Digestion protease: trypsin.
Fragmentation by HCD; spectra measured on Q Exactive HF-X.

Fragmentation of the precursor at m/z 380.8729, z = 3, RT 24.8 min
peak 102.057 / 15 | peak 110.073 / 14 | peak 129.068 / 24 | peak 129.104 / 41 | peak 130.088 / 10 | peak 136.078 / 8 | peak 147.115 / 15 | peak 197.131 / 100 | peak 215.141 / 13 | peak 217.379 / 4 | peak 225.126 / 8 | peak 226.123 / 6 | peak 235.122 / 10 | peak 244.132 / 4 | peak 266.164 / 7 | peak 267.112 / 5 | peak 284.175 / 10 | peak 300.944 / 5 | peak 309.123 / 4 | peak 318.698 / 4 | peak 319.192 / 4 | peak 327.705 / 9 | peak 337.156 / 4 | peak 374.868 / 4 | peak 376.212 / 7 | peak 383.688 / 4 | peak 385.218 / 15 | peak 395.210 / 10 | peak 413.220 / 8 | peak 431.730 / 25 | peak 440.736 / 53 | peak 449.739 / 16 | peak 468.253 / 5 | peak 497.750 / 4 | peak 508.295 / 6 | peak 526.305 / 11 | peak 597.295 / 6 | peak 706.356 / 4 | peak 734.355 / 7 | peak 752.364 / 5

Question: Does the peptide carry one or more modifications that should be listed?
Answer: No reportable modification.

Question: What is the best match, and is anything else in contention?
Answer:
  EIEDKIEHK - very high, 99%

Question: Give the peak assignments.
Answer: 102.057 -> a1 | 110.073 -> imm. H | 129.104 -> y1-H2O | 130.088 -> y1-NH3 | 147.115 -> y1 | 215.141 -> a2 | 225.126 -> b2-H2O | 244.132 -> internal DK | 266.164 -> y2-H2O | 267.112 -> internal EH | 284.175 -> y2 | 318.698 -> y5-H2O^2 | 319.192 -> y5-NH3^2 | 327.705 -> y5^2 | 374.868 -> precursor-H2O^3 | 376.212 -> y6-H2O^2 | 385.218 -> y6^2 | 395.210 -> y3-H2O | 413.220 -> y3 | 440.736 -> y7-H2O^2 | 449.739 -> y7^2 | 497.750 -> b8^2 | 508.295 -> y4-H2O | 526.305 -> y4 | 597.295 -> b5-H2O

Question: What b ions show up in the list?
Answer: b8.

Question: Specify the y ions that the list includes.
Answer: y1, y2, y3, y4, y5, y6 and y7.